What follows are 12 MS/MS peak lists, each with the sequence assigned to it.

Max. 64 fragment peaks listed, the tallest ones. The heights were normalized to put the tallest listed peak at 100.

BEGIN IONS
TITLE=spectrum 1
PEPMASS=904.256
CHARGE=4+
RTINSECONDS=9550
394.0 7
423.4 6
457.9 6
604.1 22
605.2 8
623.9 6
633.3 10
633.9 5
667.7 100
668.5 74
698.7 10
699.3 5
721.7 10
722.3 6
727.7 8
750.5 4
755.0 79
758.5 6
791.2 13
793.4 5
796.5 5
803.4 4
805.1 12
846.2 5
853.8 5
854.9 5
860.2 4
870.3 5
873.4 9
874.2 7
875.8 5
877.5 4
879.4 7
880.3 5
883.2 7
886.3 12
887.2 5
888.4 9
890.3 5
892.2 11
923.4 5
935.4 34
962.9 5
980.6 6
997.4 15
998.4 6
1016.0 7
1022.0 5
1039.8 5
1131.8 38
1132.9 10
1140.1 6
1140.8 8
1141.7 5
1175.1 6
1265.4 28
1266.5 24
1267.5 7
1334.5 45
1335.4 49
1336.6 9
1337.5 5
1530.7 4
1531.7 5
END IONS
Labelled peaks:
y10 1334.5
y10++ 667.7
y14++ 873.4
y20++ 1175.1
b2 +[+229.1629]-DL 457.9
b6 846.2
b10 1265.4
b10++ 633.3
b13 +PPA 1530.7
b16++ +PIQ 935.4
b20++ 1140.8
b20-H2O++ 1131.8
b10 M+1 1266.5
Peptide: [+229.1629]-DLPPPPPPPQPPAPIQPQSVPPPIQPEAEK[+229.1629]
Posterior probability: 90%
Chemical formula: C163[13C]8H267N37[15N]2O46
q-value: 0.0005
From protein: Protein PRRC2C (PRRC2C, Q9Y520)
Protein positions: 1057-1086

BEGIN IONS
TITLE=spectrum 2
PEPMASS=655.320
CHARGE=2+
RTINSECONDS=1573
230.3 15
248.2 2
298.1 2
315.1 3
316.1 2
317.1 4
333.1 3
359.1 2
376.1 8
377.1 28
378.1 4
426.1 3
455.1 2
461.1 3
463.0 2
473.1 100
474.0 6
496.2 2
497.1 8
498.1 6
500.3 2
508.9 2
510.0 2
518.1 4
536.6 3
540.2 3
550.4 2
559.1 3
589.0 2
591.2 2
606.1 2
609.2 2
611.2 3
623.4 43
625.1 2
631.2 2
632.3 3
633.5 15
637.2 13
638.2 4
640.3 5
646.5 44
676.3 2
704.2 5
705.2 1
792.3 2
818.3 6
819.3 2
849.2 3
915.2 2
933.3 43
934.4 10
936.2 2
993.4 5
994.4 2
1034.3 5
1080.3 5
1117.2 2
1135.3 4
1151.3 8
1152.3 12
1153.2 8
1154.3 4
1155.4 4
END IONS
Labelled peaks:
y3 +TTR 377.1
y7 849.2
y9 +GS 993.4
y9++ 497.1
b1 +[+229.1629]-S 317.1
b3 +GS 461.1
b4 +G 518.1
b5 +W 704.2
b6 +N 818.3
b7 +D 933.3
b8 +T 1034.3
b9 +T 1135.3
y3-H2O 359.1
p-H2O++ 646.5
y3 M+1 378.1
b5 M+1 705.2
b6 M+1 819.3
b7 M+1 934.4
y9 M+1 994.4
Peptide: [+229.1629]-SGSGWNDTTR
Posterior probability: 99%
Chemical formula: C51[13C]4H85N16[15N]O20
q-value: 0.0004
From protein: Trinucleotide repeat-containing gene 6C protein (TNRC6C, Q9HCJ0)
Protein positions: 836-845

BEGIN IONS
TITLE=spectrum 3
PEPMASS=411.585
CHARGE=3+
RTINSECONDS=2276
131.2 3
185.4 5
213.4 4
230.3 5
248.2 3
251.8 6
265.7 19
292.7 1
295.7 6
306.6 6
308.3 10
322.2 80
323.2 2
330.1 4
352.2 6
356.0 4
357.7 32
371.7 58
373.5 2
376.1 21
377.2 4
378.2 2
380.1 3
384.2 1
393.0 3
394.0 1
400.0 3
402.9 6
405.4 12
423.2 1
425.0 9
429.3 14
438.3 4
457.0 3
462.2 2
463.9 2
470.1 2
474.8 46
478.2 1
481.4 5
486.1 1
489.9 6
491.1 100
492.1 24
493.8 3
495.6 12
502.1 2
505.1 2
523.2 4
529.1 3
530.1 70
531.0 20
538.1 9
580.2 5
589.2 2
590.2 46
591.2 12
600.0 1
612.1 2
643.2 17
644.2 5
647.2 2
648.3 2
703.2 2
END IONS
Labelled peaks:
y1 +K[+229.1629] 376.1
b1 +[+229.1629]-Q 357.7
b4++ +AQS 322.2
b5++ +V 371.7
a3 529.1
p-H2O+++ 405.4
y1 M+1 377.2
Peptide: [+229.1629]-QAQSVNK[+229.1629]
Posterior probability: 85%
Not ruled out: none of these (15%)
Chemical formula: C47[13C]8H95N13[15N]2O16
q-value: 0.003
From protein: Nebulin-related-anchoring protein (NRAP, Q86VF7)
Protein positions: 360-366

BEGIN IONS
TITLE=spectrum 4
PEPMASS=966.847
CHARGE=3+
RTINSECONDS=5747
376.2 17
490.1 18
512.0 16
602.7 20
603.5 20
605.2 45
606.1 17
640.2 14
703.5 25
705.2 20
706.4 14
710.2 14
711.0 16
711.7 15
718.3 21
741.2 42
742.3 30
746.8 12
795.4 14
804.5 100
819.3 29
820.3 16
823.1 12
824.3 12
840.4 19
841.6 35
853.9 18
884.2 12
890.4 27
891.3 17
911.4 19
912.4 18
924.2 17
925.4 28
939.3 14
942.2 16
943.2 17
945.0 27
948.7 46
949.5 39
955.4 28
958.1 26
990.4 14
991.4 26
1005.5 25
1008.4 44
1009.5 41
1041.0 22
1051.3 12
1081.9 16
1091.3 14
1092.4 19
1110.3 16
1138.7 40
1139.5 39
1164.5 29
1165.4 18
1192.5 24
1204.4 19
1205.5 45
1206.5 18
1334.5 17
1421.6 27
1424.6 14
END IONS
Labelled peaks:
y1 +K[+229.1629] 376.2
y2 +N 490.1
y3 +D 605.2
y4 +L 718.3
y5 +T 819.3
y6 +A 890.4
y15++ 924.2
b7 1051.3
b8 +L 1164.5
b14++ 884.2
b15++ +E 948.7
b18++ +IAT 1091.3
b20++ +LD 1205.5
b10-H2O 1334.5
b11-H2O++ 703.5
b19-H2O++ 1138.7
y3 M+1 606.1
y5 M+1 820.3
y6 M+1 891.3
b8 M+1 1165.4
Peptide: [+229.1629]-TQMNSFLLSTASQQEIATLDNK[+229.1629]
Posterior probability: 90%
Chemical formula: C119[13C]8H210N30[15N]2O42S
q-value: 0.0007
From protein: SWI/SNF-related matrix-associated actin-dependent regulator of chromatin subfamily D member 1 (SMARCD1, Q96GM5)
Protein positions: 402-423

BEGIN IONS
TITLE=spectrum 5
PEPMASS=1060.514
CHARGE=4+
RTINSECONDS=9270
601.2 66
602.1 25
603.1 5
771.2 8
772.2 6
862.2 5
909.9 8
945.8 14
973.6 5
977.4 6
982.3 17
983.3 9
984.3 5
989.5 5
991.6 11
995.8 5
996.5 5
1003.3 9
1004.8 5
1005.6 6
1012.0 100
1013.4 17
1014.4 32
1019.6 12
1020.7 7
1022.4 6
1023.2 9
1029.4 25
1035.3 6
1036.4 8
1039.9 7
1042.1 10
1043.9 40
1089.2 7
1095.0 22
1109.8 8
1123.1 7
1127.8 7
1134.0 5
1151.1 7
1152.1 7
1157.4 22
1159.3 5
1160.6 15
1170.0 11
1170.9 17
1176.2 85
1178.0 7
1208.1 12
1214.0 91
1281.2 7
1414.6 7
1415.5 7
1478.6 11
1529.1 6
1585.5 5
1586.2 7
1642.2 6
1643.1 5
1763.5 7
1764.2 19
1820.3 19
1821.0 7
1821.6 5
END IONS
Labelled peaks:
y3 +PQK[+229.1629] 601.2
y15++ 945.8
y16++ +H 1014.4
b27++ 1478.6
b28+++ +T 1019.6
b29++ +L 1585.5
b30+++ +L 1095.0
b33++ +DAG 1763.5
b34+++ +L 1214.0
y5 or y19+++ 771.2
y3 M+1 602.1
Peptide: [+42.0106]-ATEHVNGNGTEEPM[+15.9949]DTTSAVIHSENFQTLLDAGLPQK[+229.1629]
Posterior probability: 90%
Chemical formula: C177[13C]4H285N48[15N]O66S
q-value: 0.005
From protein: Heterogeneous nuclear ribonucleoprotein Q (SYNCRIP, O60506)
Protein positions: 2-38

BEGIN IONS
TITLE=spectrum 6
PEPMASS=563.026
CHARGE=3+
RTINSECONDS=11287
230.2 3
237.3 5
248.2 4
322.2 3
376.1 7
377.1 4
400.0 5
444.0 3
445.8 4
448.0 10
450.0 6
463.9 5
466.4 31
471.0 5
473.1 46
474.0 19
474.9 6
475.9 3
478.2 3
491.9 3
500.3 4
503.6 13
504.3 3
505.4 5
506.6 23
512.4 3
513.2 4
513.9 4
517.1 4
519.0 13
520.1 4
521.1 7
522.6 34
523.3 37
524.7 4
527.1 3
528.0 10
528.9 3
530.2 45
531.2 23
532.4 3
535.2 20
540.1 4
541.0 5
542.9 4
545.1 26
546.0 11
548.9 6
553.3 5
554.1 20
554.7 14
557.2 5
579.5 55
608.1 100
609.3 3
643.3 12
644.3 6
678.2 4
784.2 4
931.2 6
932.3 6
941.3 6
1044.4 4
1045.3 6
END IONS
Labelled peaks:
y1 +K[+229.1629] 376.1
y2 +P 473.1
y3 +G 530.2
y4 +I 643.3
b5 784.2
b6++ +F 466.4
b7 +L 1044.4
b7++ 523.3
b8++ +I 579.5
b9++ +G 608.1
y2 M+1 474.0
y4 M+1 644.3
Peptide: [+229.1629]-IVDLNFLIGPK[+229.1629]
Posterior probability: 90%
Chemical formula: C75[13C]8H137N15[15N]2O19
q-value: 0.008
From protein: General transcription and DNA repair factor IIH helicase/translocase subunit XPB (ERCC3, P19447)
Protein positions: 477-487

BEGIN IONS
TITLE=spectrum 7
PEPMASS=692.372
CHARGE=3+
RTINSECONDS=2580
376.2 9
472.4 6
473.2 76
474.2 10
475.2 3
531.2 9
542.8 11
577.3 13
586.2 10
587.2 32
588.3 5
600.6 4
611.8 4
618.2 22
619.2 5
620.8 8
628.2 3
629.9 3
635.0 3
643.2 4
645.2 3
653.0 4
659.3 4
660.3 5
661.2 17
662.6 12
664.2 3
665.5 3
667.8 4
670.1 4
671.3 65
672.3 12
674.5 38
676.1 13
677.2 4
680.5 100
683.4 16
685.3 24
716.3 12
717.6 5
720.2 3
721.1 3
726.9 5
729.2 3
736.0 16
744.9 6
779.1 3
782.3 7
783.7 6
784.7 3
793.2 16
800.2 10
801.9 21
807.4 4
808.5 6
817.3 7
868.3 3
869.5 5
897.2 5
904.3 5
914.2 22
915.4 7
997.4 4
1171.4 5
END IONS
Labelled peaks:
y1 +K[+229.1629] 376.2
y2 +P 473.2
y3 +N 587.2
y4 +E 716.3
y5 +T 817.3
y6 +S 904.3
y10++ 645.2
y12++ +AP 729.2
b4 618.2
b8 997.4
b9++ +S 542.8
b10 +S 1171.4
b10++ 586.2
b11++ +S 629.9
b12++ +T 680.5
b13++ +E 744.9
b14++ +N 801.9
b10-H2O++ 577.3
b11-H2O++ 620.8
b13-H2O++ 736.0
b5-H2O or b12-H2O++ 671.3
y11-NH3++ or y11-H2O++ 685.3
y2 M+1 474.2
y3 M+1 588.3
b4 M+1 619.2
Peptide: [+229.1629]-TSLSAPPNSSSTENPK[+229.1629]
Posterior probability: 99%
Chemical formula: C82[13C]8H149N21[15N]2O32
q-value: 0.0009
From protein: Gamma-interferon-inducible protein 16 (IFI16, Q16666)
Protein positions: 171-186

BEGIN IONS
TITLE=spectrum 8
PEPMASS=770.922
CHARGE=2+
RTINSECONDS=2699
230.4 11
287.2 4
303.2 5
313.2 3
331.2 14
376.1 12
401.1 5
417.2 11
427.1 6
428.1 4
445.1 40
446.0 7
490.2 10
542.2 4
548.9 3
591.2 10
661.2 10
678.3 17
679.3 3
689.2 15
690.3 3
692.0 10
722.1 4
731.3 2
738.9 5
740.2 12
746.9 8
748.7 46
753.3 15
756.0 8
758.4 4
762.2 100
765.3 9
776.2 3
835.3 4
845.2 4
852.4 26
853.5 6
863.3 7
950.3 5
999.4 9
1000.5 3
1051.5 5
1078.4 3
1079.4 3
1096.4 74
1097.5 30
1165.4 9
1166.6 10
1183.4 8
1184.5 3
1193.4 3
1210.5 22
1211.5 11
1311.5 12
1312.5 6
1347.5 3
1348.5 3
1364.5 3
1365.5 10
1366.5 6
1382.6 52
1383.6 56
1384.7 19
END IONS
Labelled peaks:
y1 +K[+229.1629] 376.1
y2 +N 490.2
y3 +T 591.2
y4 +S 678.3
y5 +S 765.3
y6 +S 852.4
y7 +F 999.4
y8 +P 1096.4
y8++ 548.9
y9 +N 1210.5
b1 +[+229.1629]-T 331.2
b2 +N 445.1
b3 +P 542.2
b4 +F 689.2
b5 +S 776.2
b6 +S 863.3
b7 +S 950.3
b8 +T 1051.5
b9 +N 1165.4
y8-H2O 1078.4
y9-NH3 1193.4
b2-H2O 427.1
b5-H2O 758.4
b6-H2O 845.2
a1 303.2
a2 417.2
a4 or y4-NH3 661.2
p-H2O++ 762.2
b2 M+1 446.0
y4 M+1 679.3
b4 M+1 690.3
y6 M+1 853.5
y7 M+1 1000.5
y8 M+1 1097.5
y9 M+1 1211.5
Peptide: [+229.1629]-TNPFSSSTNK[+229.1629]
Posterior probability: 99%
Chemical formula: C61[13C]8H111N15[15N]2O22
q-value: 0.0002
From protein: Protein SDA1 homolog (SDAD1, Q9NVU7)
Protein positions: 634-643

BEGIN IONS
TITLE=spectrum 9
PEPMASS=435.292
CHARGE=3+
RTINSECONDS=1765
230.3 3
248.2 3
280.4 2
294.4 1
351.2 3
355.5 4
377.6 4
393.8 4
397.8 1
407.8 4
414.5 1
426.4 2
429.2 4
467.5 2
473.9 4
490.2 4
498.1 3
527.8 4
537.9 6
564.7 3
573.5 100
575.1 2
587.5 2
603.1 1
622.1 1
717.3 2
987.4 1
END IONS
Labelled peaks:
y3 +GGK[+229.1629] 490.2
y6 +GGL 717.3
b1 +[+229.1629]-K[+229.1629] 587.5
b3++ +GG 351.2
b4++ +L 407.8
Peptide: [+229.1629]-K[+229.1629]GGLGGK[+229.1629]
Posterior probability: 85%
Not ruled out: none of these (15%)
Chemical formula: C50[13C]12H109N12[15N]3O14
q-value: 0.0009
From protein: Ribosome biogenesis regulatory protein homolog (RRS1, Q15050)
Protein positions: 335-341

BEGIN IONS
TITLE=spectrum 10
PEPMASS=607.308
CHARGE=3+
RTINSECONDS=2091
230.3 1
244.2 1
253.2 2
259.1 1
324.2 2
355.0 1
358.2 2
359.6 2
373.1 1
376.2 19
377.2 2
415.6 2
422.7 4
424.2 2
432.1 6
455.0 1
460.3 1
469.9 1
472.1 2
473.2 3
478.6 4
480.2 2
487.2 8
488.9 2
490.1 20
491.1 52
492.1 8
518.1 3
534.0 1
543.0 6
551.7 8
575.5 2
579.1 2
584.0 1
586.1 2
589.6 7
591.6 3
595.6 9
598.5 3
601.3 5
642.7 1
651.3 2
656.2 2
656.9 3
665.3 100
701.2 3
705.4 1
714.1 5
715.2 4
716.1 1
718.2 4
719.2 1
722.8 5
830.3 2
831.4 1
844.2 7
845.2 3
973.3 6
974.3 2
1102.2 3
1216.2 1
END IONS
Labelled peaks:
y1 +K[+229.1629] 376.2
y2 +D 491.1
y4 +NL 718.2
y4++ 359.6
b5 844.2
b5++ 422.7
b6 +E 973.3
b6++ 487.2
b7 +E 1102.2
b7++ 551.7
b9++ +NL 665.3
y2-H2O 473.2
y3-H2O 586.1
y4-NH3 701.2
y5-NH3 830.3
b9-H2O++ 656.2
y1 M+1 377.2
y2 M+1 492.1
y4 M+1 719.2
y5-NH3 M+1 831.4
b5 M+1 845.2
b6 M+1 974.3
Peptide: [+229.1629]-QNENEEENLDK[+229.1629]
Posterior probability: 99%
Chemical formula: C69[13C]8H124N18[15N]2O30
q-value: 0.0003
From protein: ATP-dependent RNA helicase DDX24 (DDX24, Q9GZR7)
Protein positions: 353-363

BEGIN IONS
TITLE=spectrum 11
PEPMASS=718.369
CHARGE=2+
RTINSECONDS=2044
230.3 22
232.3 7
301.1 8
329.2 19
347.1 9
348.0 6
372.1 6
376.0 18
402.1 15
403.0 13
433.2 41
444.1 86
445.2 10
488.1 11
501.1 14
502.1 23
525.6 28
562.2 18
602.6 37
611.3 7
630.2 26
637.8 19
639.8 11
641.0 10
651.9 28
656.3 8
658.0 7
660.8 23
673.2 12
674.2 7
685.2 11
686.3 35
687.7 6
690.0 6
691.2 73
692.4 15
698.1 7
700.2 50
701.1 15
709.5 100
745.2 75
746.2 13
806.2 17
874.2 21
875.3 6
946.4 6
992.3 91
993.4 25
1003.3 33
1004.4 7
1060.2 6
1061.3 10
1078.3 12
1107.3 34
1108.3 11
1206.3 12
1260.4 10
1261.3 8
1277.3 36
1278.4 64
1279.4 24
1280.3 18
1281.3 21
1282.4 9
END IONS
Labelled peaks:
y1 +K[+229.1629] 376.0
y2 +G 433.2
y3 +E 562.2
y4 +E 691.2
y5 +D 806.2
y7 +GE 992.3
y8 +D 1107.3
b1 +[+229.1629]-V 329.2
b2 +D 444.1
b3 +G 501.1
b4 +E 630.2
b5 +D 745.2
b6 +E 874.2
b7 +E 1003.3
b8 +G 1060.2
y4-H2O 673.2
a1 301.1
p-H2O++ 709.5
b2 M+1 445.2
y4 M+1 692.4
b5 M+1 746.2
b6 M+1 875.3
y7 M+1 993.4
b7 M+1 1004.4
y8 M+1 1108.3
Peptide: [+229.1629]-VDGEDEEGK[+229.1629]
Posterior probability: 99%
Chemical formula: C54[13C]8H100N12[15N]2O24
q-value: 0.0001
From protein: A-kinase anchor protein 8-like (AKAP8L, Q9ULX6)
Protein positions: 328-336

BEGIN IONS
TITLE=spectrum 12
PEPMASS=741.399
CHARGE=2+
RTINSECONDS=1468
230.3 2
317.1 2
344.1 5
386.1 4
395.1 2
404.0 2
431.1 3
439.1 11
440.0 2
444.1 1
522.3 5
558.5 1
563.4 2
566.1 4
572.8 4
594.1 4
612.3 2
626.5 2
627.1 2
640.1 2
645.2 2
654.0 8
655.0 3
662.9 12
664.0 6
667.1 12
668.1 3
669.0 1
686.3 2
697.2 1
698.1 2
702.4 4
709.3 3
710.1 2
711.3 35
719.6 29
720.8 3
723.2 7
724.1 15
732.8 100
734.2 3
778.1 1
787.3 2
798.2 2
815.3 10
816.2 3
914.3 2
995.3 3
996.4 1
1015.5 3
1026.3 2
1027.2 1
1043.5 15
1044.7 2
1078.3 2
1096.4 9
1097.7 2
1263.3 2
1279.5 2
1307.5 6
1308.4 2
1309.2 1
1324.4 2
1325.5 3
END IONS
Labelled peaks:
y3 +TYR 439.1
y5 +VE 667.1
y8 +AQE 995.3
y9 +T 1096.4
b1 +[+229.1629]-R 386.1
b4 +TAQ 686.3
b5 +E 815.3
b6 +V 914.3
b7 +E 1043.5
b9 +TY 1307.5
y9-H2O 1078.3
b5-NH3 798.2
a7 1015.5
y3 M+1 440.0
y5 M+1 668.1
b5 M+1 816.2
y8 M+1 996.4
b9 M+1 1308.4
Peptide: [+229.1629]-RTAQEVETYR
Posterior probability: 99%
Chemical formula: C60[13C]4H105N18[15N]O21
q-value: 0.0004
From protein: Probable ATP-dependent RNA helicase DDX5 (DDX5, P17844)
Protein positions: 68-77

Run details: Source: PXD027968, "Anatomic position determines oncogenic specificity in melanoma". Sample from Homo sapiens. The sample: strain: WM3918; material: melanoma cells; genotype: CRKL overexpression; extract: anti-V5 immunoprecipitation; multiplexed groups: V5-tagged CRKL bait (6 replicates) and untagged CRKL control (5 replicates). The sample was digested using trypsin. Mass spectrometer Orbitrap Fusion Lumos, fragmentation CID. The fragment scans are low resolution (about ±0.5 m/z).